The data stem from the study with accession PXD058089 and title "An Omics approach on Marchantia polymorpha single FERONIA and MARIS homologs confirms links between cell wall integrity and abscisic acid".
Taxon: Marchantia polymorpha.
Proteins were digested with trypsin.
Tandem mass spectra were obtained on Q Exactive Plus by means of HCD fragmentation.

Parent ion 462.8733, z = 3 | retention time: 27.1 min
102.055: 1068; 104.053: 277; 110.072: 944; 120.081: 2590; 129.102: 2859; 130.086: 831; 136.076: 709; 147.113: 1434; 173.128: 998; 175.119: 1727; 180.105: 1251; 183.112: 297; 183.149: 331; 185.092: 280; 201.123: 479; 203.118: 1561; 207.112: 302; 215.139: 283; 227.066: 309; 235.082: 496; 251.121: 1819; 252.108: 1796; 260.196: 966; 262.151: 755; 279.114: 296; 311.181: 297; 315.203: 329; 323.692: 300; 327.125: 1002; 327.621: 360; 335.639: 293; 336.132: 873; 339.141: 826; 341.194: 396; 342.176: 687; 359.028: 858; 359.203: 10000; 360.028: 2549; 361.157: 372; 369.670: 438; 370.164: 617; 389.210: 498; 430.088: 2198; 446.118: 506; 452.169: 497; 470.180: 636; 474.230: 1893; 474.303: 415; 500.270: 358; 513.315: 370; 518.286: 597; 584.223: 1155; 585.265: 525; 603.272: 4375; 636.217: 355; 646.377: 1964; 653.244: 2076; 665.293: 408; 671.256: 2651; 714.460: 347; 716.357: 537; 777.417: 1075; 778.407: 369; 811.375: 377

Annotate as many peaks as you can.
175.119 -> y1 +R | 262.151 -> y2 +S | 359.203 -> y3 +P | 180.105 -> y3^2 | 474.230 -> y4 +D | 603.272 -> y5 +E | 716.357 -> y6 +L | 252.108 -> b2 +NH | 339.141 -> b3 +S | 470.180 -> b4 +M | 584.223 -> b5 +N | 671.256 -> b6 +S | 336.132 -> b6^2 | 341.194 -> y3-18 | 342.176 -> y3-17 | 585.265 -> y5-18 | 235.082 -> b2-17 | 452.169 -> b4-18 | 653.244 -> b6-18 | 327.125 -> b6-18^2 | 327.621 -> b6-17^2 | 173.128 -> internal SL-28 | 183.112 -> internal SL-18 | 185.092 -> internal PS | 201.123 -> internal SL | 102.055 -> imm. E | 104.053 -> imm. M | 110.072 -> imm. H

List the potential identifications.
  NHSMNSLEDPSR: almost certain, 99%

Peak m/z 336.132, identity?
The annotation at m/z 336.132 is b6^2, which stands for the first 6 residues (NHSMNS), charge 2+.

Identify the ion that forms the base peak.
m/z 359.203 = y3; the last 3 residues (PSR), charge 1+.